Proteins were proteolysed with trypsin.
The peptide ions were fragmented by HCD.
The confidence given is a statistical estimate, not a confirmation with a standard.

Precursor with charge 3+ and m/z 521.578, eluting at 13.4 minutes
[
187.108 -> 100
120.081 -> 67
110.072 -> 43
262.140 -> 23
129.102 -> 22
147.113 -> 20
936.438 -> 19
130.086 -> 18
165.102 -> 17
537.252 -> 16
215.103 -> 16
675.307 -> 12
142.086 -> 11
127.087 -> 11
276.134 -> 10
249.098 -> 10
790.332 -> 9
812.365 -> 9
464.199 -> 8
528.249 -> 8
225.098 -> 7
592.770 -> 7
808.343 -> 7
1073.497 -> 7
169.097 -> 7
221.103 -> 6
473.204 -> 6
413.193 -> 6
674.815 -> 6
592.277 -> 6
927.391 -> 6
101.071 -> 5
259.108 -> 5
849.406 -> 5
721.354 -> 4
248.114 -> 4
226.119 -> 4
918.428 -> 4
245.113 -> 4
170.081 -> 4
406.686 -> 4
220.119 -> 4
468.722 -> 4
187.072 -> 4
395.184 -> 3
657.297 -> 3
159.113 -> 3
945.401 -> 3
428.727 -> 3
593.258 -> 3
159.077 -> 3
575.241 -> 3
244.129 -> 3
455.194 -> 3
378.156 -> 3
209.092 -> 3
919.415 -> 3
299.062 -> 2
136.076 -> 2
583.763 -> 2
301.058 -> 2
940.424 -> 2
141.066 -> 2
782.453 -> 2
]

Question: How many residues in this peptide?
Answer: Number of residues: 13.

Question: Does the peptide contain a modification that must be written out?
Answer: No, nothing to report.

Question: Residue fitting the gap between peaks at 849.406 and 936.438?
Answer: Taking the difference yields 87.032, in agreement with serine (S), residue mass 87.032.

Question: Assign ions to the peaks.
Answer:
101.071 → immonium Q
110.072 → immonium H
120.081 → immonium F
129.102 → y1-18
130.086 → y1-17
147.113 → y1
187.108 → a2
215.103 → b2
225.098 → internal HS
244.129 → y2-18
245.113 → y2-17
262.140 → y2
276.134 → internal FQ
413.193 → internal FQH
468.722 → y8^2+
473.204 → b4-17
528.249 → y9-18^2+
537.252 → y9^2+
592.277 → y10-18^2+
592.770 → y10-17^2+
674.815 → y11^2+
721.354 → y6
849.406 → y7
918.428 → y8-18
919.415 → y8-17
936.438 → y8
1073.497 → y9

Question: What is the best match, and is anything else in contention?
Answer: DVFQHSQSRTDDK (secure, 99%)

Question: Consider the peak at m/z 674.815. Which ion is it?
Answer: The ion y11^2+ gives the peak at m/z 674.815; it corresponds to the last 11 residues (FQHSQSRTDDK), charge 2+.

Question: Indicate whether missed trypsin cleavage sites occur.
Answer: Missed cleavages: 1; C-terminal to R9.